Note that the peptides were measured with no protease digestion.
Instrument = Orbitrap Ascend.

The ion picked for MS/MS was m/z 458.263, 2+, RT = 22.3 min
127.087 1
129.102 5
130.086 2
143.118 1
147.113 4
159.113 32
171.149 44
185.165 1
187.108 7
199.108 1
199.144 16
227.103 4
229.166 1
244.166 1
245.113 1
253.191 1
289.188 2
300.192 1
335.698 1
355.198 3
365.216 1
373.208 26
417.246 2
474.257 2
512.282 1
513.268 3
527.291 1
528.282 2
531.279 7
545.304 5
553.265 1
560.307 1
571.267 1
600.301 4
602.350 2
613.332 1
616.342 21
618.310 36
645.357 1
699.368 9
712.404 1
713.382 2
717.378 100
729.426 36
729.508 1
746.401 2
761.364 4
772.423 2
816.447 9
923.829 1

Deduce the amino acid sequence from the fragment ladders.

The precursor sits at m/z 458.263 with charge 2+, so the neutral mass is 914.511 Da.

Here is the y series, read from the C-terminus and starting from water plus a proton (19.018):
y1 147.113: +128.095 = K
y3 373.208: +226.095 = a gap that may be E + P (this step gives no order)
y4 474.257: +101.049 = T
y5 531.279: +57.022 = G
y6 618.310: +87.031 = S
y7 717.378: +99.068 = V
y8 816.447: +99.069 = V
Delta (MH+ - last y): 99.07 = V

These singly charged ions give only part of the sequence: VVVSGT<226.095>K.

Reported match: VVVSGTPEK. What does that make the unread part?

226.095 Da is PE, whose residues add up to 226.095.
Calculated mass 914.507 Da; observed 914.511 Da.

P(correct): 99%
Assignments: 129.102 [y(1)-H2O], 130.086 [y(1)-NH3], 147.113 [y(1)], 171.149 [a(2)], 199.108 [internal-TP], 199.144 [b(2)], 227.103 [internal-PE], 355.198 [y(3)-H2O], 373.208 [y(3)], 474.257 [y(4)], 513.268 [y(5)-H2O], 531.279 [y(5)], 600.301 [y(6)-H2O], 618.310 [y(6)], 699.368 [y(7)-H2O], 717.378 [y(7)], 816.447 [y(8)]
Looks chimeric with: SVLAQQAAK, 2+, precursor 458.27. Ions: 187.108 [b(2)], 289.188 [y(3)], 300.192 [b(3)], 417.246 [y(4)], 545.304 [y(5)], 616.342 [y(6)], 729.426 [y(7)]